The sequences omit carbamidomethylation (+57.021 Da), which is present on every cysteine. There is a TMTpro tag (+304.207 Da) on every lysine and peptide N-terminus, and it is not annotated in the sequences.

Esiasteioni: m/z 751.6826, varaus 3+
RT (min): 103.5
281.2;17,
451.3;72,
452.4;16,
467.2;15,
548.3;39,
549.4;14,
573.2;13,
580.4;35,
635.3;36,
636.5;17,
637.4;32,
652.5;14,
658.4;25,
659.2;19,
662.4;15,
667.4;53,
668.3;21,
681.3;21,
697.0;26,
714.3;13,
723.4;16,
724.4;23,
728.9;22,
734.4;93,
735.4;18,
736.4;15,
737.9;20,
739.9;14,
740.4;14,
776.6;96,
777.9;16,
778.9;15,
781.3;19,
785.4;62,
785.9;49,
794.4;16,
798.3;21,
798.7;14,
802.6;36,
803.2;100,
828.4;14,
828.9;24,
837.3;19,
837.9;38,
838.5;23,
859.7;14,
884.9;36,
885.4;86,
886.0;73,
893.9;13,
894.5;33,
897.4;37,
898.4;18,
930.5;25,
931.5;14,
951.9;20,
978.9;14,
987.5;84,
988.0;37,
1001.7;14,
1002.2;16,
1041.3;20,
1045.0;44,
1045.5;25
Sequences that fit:
* MGVMSSPTENSFTLDADF [90%]
Mods: only the fixed ones | Elemental formula: C91[13C]7H150N20[15N]2O34S2 | Intensity explained: 19% | Bonds covered: 8 of 17 | Protein: Ribonucleoside-diphosphate reductase subunit M2 (RRM2, P31350) | Protein positions: 372-389 | Organism: Homo sapiens
Peak annotations: 281.2 = y2, 467.2 = y4, 580.4 = y5, 681.3 = y6, 828.4 = y7, 723.4 = b4, 897.4 = b6, 837.3 = b13^2, 893.9 = b14^2, 987.5 = b16^2, 1045.0 = b17^2, 884.9 = b14-H2O^2, 898.4 = b6 iso1

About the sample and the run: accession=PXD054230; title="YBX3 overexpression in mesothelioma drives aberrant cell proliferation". Source organism: Homo sapiens. The study examines changes in RNA-binding proteins in malignant pleural mesothelioma using orthogonal organic phase separation (OOPS). Interfaces (RNA-bound proteins) and inputs (total proteome) of three patient-derived mesothelioma cell lines and healthy primary control cells grown under standard conditions were TMT-multiplexed and analysed, with each deposited result covering all cell lines. Conditions of this sample: material: cultured cells; mixed conditions: mesothelioma patient-derived cell lines 7T, 8T, 13T and healthy primary control cells. The protease here was trypsin. Mass spectrometer Orbitrap Fusion Lumos, fragmentation CID. MS2 resolution: low (0.5 m/z tolerance).